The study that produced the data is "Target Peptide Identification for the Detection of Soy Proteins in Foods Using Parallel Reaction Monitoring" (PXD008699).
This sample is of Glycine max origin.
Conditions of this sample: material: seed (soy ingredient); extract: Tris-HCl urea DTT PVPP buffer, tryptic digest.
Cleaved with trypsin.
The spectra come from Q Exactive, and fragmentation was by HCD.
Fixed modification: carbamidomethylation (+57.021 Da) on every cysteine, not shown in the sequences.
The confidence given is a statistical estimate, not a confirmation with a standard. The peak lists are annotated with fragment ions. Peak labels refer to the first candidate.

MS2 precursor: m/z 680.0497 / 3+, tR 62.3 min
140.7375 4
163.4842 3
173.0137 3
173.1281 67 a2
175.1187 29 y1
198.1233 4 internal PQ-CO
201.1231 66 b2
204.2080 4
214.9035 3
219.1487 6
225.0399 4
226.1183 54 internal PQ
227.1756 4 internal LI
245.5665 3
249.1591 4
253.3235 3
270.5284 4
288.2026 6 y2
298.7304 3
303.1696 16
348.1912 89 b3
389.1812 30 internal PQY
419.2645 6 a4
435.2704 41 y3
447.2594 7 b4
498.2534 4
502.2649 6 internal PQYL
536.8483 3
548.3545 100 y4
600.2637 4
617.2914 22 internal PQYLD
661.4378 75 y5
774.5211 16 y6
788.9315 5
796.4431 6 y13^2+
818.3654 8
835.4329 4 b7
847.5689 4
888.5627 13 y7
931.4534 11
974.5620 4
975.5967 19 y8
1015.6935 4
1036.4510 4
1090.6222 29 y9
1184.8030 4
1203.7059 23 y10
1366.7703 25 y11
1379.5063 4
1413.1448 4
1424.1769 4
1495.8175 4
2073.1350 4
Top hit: SLFVPQYLDSNLIIFIR [99%]
Modifications: none
Calculated monoisotopic mass: 2037.1299 Da
Mass error: -1.3 ppm
Explained intensity: 85%
Backbone bonds with an ion: 14 of 16
Precursor neutral mass: 2037.127 Da